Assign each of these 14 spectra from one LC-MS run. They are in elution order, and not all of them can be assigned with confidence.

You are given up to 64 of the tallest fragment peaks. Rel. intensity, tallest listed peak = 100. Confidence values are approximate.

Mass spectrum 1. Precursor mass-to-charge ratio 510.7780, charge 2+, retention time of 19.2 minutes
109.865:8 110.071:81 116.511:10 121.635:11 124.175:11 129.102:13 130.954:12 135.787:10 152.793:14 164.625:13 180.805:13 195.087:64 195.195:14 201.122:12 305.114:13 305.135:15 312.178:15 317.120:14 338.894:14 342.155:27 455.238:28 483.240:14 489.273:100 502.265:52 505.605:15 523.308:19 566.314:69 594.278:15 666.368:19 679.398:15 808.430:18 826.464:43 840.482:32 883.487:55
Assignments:
110.071	immonium H
195.087	b2
312.178	y2
342.155	b3
455.238	b4
502.265	prec-NH3++
566.314	y4
679.398	y5
826.464	y6
883.487	y7
Proposed peptide: HGFLPR[+0.9840]HR
P(correct): 0.90

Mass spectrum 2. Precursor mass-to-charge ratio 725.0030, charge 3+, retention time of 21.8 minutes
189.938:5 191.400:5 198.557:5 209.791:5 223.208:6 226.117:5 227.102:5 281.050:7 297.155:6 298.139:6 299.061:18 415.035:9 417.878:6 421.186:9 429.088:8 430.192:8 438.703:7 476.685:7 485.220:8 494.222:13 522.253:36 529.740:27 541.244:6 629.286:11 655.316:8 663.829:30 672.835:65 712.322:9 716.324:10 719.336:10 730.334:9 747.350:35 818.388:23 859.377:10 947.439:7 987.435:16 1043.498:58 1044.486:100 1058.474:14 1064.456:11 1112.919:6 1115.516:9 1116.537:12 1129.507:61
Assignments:
227.102	int. PQ[+0.9840]
297.155	b3-H2O
298.139	b3-NH3
421.186	b9-H2O++
430.192	b9++
485.220	b10-H2O++
494.222	b10++
529.740	b11++
629.286	b7
712.322	b8-H2O
730.334	b8
747.350	y7
818.388	y8
859.377	b9
987.435	b10
1044.486	y10
1058.474	b11
1115.516	y11
1129.507	b12
Proposed peptide: KGEGDAATEQAAPQ[+0.9840]APASSEEK
P(correct): 0.45
Alternative assignments: KGEGDAATEQAAPQAPASSEEK with an M+1 precursor, 0.45

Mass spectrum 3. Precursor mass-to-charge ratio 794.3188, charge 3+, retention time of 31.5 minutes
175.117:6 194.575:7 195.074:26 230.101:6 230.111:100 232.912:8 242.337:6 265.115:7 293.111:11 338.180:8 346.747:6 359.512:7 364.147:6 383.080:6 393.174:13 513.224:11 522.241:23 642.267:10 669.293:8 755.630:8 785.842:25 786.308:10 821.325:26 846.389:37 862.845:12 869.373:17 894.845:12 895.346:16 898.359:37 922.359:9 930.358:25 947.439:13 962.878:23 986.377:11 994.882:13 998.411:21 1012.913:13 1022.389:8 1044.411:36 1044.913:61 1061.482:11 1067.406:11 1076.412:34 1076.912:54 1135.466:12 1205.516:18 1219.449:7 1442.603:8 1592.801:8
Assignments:
175.117	y1
230.111	b2
338.180	y2
364.147	int. YEA
393.174	b3
522.241	y3-H2O
669.293	y4
869.373	y6
894.845	y14++
895.346	y14++ isotope
930.358	y15++
986.377	y16-NH3++
994.882	y16++
998.411	y7
1022.389	b17++
1067.406	y17-H2O++
1076.412	y17++
1076.912	y17++ isotope
1135.466	y8
Proposed peptide: TQYEAMASSNM[+31.9898]HEAEEW[+15.9949]YR
P(correct): 0.40

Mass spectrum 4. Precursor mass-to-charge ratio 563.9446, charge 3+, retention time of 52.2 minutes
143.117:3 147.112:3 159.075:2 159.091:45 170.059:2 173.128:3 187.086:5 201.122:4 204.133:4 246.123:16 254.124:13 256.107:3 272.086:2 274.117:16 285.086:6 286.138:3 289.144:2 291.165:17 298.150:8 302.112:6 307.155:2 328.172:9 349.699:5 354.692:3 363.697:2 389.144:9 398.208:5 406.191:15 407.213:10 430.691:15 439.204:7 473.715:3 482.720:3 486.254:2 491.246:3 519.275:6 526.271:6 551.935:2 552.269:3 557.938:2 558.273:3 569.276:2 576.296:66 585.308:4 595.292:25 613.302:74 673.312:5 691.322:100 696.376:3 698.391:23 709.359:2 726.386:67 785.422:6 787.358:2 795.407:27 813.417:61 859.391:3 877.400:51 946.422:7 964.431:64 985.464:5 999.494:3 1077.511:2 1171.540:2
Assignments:
147.112	y1
159.091	immonium W
173.128	int. SI-CO
201.122	int. SI
204.133	y2
246.123	int. SW-CO
256.107	int. SW-H2O
274.117	int. SW
286.138	int. PTS
291.165	y3
298.150	b5-H2O++
302.112	int. WD
307.155	b5++
328.172	b2
354.692	b6-H2O++
363.697	b6++
389.144	int. SWD
398.208	b7-H2O++
406.191	y4
407.213	b7++
430.691	y8-NH3++
439.204	y8++
473.715	y9-H2O++
482.720	y9++
486.254	int. PTSIS
491.246	b8-H2O++
519.275	y5
526.271	b4
557.938	prec-H2O+++
558.273	prec-H2O+++ isotope
576.296	y6
585.308	a5
595.292	b5-H2O
613.302	b5
673.312	y7-H2O
691.322	y7
698.391	a6
709.359	b6-NH3
726.386	b6
785.422	a7
795.407	b7-H2O
813.417	b7
859.391	y8-H2O
877.400	y8
946.422	y9-H2O
964.431	y9
999.494	b8
1077.511	y10
1171.540	b10
Proposed peptide: [+57.0215]-NRPTSISWDGLDSGK
P(correct): 0.70

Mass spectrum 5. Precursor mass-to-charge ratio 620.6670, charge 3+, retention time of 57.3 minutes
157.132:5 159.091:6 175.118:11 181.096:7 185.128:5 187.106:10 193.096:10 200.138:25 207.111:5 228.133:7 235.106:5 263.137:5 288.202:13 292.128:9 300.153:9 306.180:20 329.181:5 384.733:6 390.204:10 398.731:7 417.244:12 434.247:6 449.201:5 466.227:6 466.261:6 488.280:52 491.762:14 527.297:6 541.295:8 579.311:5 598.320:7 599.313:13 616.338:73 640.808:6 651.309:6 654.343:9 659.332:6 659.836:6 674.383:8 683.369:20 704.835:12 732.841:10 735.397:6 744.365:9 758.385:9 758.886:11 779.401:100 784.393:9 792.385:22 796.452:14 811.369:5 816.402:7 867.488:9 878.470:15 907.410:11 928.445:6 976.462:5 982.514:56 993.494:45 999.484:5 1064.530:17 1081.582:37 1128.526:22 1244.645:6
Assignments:
157.132	int. LA-CO
175.118	y1
185.128	int. LA
200.138	b2
263.137	int. VY
288.202	y2
292.128	int. YQ
300.153	int. LAD
329.181	b3
390.204	y6++
398.731	b7++
417.244	y3
434.247	b8++
449.201	int. ADVY
488.280	y4
491.762	b9++
541.295	b10++
599.313	y5-NH3
616.338	y5
654.343	int. PTK[+27.9949]LAD
683.369	b6
779.401	y6
796.452	b7
867.488	b8
878.470	y7
976.462	y8-NH3
982.514	b9
993.494	y8
1064.530	y9
1081.582	b10
1244.645	b11
Proposed peptide: AKEPTK[+27.9949]LADVYQAELR
P(correct): 0.90

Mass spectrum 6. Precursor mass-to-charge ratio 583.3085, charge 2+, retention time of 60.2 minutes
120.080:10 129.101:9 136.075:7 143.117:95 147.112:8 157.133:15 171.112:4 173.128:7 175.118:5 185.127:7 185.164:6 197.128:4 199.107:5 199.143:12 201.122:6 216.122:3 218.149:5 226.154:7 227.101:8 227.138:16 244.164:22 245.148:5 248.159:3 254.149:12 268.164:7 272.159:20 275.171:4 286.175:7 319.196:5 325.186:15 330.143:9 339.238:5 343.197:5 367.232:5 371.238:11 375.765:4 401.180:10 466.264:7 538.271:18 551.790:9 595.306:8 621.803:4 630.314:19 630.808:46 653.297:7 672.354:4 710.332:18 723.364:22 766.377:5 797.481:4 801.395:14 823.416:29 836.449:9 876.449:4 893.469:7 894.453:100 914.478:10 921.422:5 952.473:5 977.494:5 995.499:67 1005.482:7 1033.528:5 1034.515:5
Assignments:
120.080	immonium F
129.101	y1-H2O
143.117	a1
147.112	y1
157.133	int. AL-CO
171.112	b1
185.127	int. AL
244.164	a2
248.159	y2
254.149	b2-H2O
268.164	int. TAL-H2O
272.159	b2
286.175	int. TAL
319.196	y3
325.186	b3-H2O
343.197	b3
466.264	y4
595.306	y5
710.332	y6
823.416	y7
876.449	y8-H2O
894.453	y8
977.494	y9-H2O
995.499	y9
Proposed peptide: [+57.0215]-ITALDEFATK
P(correct): 0.70

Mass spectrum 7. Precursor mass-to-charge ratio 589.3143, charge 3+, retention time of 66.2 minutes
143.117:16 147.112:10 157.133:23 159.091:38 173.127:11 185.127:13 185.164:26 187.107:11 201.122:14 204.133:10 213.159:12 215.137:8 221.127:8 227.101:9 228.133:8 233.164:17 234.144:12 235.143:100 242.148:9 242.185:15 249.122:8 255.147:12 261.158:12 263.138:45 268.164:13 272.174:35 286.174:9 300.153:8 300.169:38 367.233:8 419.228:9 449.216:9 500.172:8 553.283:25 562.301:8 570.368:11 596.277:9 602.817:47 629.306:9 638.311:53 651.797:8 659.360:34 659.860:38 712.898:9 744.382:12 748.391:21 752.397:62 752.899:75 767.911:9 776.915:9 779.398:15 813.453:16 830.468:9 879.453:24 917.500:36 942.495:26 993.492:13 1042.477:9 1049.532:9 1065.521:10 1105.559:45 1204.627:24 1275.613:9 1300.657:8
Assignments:
159.091	immonium W
185.164	int. LV-CO
187.107	y1-NH3
204.133	y1
213.159	int. LV
235.143	a2
263.138	b2
272.174	int. WL-CO
300.169	int. WL
449.216	b3
553.283	y8++
562.301	b4
570.368	y4
602.817	y9++
659.360	y10++
659.860	y10++ isotope
752.397	y11++
752.899	y11++ isotope
813.453	y6
942.495	y7
1105.559	y8
1204.627	y9
Proposed peptide: YVWLVYEQDRPLK[+57.0215]
P(correct): 0.75

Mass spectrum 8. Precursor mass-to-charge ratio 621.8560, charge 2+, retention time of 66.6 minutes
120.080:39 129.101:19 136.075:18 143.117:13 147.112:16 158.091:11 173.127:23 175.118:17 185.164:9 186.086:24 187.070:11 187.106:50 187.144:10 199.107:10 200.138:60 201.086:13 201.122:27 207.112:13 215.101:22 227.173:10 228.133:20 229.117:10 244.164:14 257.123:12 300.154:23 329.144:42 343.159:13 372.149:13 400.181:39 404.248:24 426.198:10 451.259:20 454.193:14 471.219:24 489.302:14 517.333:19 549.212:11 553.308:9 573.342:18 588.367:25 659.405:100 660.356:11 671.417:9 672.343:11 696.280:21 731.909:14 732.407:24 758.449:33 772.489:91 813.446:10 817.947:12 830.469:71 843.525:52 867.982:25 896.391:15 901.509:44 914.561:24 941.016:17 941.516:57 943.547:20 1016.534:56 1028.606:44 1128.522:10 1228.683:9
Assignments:
129.101	y1-H2O
147.112	y1
187.106	a2
215.101	b2
257.123	int. NAA
329.144	b3
400.181	b4
404.248	y3
454.193	b5-NH3
471.219	b5
517.333	y4
588.367	y5
659.405	y6
772.489	y7
843.525	y8
914.561	y9
1028.606	y10
Proposed peptide: DVNAAIAAIK[+27.9949]TK
P(correct): 0.90

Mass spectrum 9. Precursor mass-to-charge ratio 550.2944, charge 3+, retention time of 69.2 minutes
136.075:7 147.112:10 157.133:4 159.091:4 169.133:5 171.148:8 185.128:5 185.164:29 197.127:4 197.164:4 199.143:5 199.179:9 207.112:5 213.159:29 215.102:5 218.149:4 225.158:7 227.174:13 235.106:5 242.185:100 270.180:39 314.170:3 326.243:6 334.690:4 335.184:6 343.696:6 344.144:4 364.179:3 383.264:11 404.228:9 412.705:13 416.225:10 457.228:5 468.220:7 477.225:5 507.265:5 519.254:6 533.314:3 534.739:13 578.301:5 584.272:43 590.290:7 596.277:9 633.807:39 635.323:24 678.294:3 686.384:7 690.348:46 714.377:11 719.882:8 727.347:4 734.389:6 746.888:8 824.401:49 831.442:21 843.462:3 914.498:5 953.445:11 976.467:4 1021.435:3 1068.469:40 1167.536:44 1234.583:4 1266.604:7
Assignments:
147.112	y1
159.091	immonium W
171.148	int. VV-CO
185.164	int. LV-CO
199.143	int. VV
199.179	int. LL-CO
213.159	int. LV
215.102	int. VD
218.149	y2
227.174	int. LL
242.185	a2
270.180	b2
314.170	int. VVD
326.243	int. LLV
344.144	int. VDE
364.179	y6++
383.264	b3
404.228	y3
412.705	y7++
468.220	y8-H2O++
477.225	y8++
519.254	y4
534.739	y9++
584.272	y10++
590.290	y5
633.807	y11++
678.294	int. PHADWA
690.348	y12++
727.347	y6
746.888	y13++
824.401	y7
953.445	y8
1068.469	y9
1167.536	y10
1266.604	y11
Proposed peptide: [+57.0215]-VLLVVDEPHADWAK
P(correct): 0.70

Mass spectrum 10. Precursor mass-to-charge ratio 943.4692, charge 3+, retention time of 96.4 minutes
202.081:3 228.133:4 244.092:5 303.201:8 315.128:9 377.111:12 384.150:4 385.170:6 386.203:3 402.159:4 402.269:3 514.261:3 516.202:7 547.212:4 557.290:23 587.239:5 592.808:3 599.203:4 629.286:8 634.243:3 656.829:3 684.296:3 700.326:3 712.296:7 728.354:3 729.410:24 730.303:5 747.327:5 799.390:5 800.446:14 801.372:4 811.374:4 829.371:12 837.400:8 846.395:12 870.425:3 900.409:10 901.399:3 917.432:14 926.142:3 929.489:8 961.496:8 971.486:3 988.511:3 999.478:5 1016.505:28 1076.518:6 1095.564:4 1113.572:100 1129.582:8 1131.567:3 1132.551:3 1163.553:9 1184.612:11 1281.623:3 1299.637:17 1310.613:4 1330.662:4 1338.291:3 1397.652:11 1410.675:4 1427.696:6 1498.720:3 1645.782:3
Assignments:
202.081	a2
228.133	int. IN
244.092	int. QD
303.201	y3
315.128	int. AQD
384.150	b4
385.170	int. APSE
386.203	int. INSA
402.159	int. SAQD
402.269	y4
547.212	b5
557.290	y11++
592.808	y12++
634.243	b6
729.410	y7
747.327	b7
800.446	y8
846.395	b8
917.432	b9
929.489	y9
988.511	a10
1016.505	b10
1095.564	y11-H2O
1113.572	y11
1129.582	b11
1184.612	y12
1281.623	y13-H2O
1299.637	y13
1330.662	b13
1410.675	y14-NH3
1427.696	y14
1498.720	y15
Proposed peptide: [+57.0215]-GDGPYSLVAVINSAQDAPSEAPTEVGVK
P(correct): 0.65

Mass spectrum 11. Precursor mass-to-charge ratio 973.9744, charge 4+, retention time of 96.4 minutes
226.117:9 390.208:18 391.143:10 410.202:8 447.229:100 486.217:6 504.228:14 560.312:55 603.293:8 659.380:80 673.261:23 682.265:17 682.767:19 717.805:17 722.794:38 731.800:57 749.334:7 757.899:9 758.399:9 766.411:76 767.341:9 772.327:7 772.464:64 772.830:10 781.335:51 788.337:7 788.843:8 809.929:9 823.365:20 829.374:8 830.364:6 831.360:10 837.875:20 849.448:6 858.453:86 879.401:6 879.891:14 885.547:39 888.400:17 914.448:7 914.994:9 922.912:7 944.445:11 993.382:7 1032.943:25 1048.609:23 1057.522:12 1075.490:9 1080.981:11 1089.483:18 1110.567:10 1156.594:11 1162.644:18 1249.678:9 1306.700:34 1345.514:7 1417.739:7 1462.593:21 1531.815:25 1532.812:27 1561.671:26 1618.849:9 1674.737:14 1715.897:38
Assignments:
226.117	int. PQ
390.208	y3
391.143	int. TSSD
410.202	int. PSPQ
447.229	y4
560.312	y5
659.380	y6
673.261	b12-H2O++
682.265	b12++
682.767	b12++ isotope
722.794	b13-H2O++
731.800	b13++
757.899	y14-NH3++
758.399	y14-NH3++ isotope
766.411	y14++
772.327	b14-H2O++
772.464	y7
772.830	b14-H2O++ isotope
781.335	b14++
809.929	y15++
837.875	b15++
849.448	y16-H2O++
858.453	y16++
879.401	b16-H2O++
885.547	y8
888.400	b16++
914.994	y17++
922.912	b17-H2O++
993.382	b8
1032.943	b19++
1048.609	y9
1089.483	b20++
1162.644	y10
1249.678	y11
1306.700	y12
1345.514	b12-H2O
1417.739	y13-NH3
1462.593	b13
1531.815	y14
1532.812	y14 isotope
1561.671	b14
1618.849	y15
1674.737	b15
1715.897	y16
Proposed peptide: VMDM[+15.9949]LHSM[+31.9898]GPDTVVITSSDLPSPQGSNYLIVLGSQR
P(correct): 0.45
Alternative assignments: VM[+15.9949]DMLHSM[+31.9898]GPDTVVITSSDLPSPQGSNYLIVLGSQR, 0.30; VM[+15.9949]DM[+31.9898]LHSMGPDTVVITSSDLPSPQGSNYLIVLGSQR, 0.15

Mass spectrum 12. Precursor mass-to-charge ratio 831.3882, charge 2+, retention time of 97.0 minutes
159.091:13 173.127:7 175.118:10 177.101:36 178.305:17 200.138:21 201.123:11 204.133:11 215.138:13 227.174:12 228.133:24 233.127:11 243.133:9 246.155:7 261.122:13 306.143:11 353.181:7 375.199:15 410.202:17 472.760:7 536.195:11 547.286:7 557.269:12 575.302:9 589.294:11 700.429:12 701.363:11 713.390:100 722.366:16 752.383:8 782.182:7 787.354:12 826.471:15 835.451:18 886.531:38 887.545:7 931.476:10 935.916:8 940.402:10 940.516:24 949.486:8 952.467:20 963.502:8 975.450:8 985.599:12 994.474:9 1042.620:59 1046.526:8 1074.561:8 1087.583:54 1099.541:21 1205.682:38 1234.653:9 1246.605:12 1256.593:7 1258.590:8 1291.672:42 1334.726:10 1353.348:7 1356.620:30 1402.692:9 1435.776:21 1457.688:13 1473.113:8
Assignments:
177.101	a1
204.133	y2
306.143	b2
353.181	y6-NH3++
536.195	b4
575.302	y5
722.366	y6
835.451	y7
940.402	b7
963.502	y8
1356.620	y11
1457.688	y12
Proposed peptide: [+57.0215]-FTDDYQLFEELGK
P(correct): 0.85

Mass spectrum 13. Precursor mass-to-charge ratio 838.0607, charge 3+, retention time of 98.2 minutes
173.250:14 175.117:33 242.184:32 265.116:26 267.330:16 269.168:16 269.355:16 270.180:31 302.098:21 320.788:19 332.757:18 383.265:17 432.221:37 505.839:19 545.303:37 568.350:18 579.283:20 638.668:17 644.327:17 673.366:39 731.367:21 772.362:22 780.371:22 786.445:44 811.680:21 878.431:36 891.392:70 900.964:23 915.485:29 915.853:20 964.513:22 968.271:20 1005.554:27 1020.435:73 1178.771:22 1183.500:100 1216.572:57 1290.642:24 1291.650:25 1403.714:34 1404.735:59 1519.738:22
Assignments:
175.117	y1
302.098	int. DEG
432.221	b3
545.303	b4
673.366	b5
731.367	y6
786.445	b6
891.392	y7
915.485	b7
1020.435	y8
1183.500	y9
1216.572	b10
Proposed peptide: [+57.0215]-IFNIQLEDEGIYEC[+57.0215]EAENIR
P(correct): 0.75

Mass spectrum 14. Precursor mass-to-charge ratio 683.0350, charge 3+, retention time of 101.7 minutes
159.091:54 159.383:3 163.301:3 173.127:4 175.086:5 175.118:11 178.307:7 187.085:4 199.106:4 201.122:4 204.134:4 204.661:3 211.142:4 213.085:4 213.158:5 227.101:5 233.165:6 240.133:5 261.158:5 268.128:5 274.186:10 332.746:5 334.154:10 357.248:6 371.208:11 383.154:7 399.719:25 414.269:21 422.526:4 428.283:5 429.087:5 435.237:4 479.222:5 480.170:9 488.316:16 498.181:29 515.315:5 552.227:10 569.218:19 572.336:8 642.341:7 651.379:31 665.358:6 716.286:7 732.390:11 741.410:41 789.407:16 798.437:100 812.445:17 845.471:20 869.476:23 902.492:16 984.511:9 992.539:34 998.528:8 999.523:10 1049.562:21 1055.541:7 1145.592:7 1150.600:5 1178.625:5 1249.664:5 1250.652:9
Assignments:
159.091	immonium W
357.248	y3
371.208	y7++
428.283	y4
515.315	y5
642.341	b5
741.410	y7
789.407	b6
812.445	y8
902.492	b7
998.528	y9
1049.562	b8
1145.592	y10
Proposed peptide: [+57.0215]-KEDLVFIFWAPESAPLK
P(correct): 0.25
Alternative assignments: KED[+57.0215]LVFIFWAPESAPLK, 0.25; K[+57.0215]EDLVFIFWAPESAPLK, 0.10; KE[+57.0215]DLVFIFWAPESAPLK, 0.10

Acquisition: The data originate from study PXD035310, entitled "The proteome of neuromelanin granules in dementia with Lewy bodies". Organism of origin: Homo sapiens. Exploratory study of the proteome of neuromelanin granules and the surrounding substantia nigra tissue, isolated by laser microdissection from post-mortem brains of dementia with Lewy bodies cases and healthy controls. Global label-free data-dependent proteomics was validated by targeted parallel reaction monitoring. Cleaved with trypsin. The measurements used Orbitrap Fusion Lumos as the mass spectrometer and HCD for fragmentation.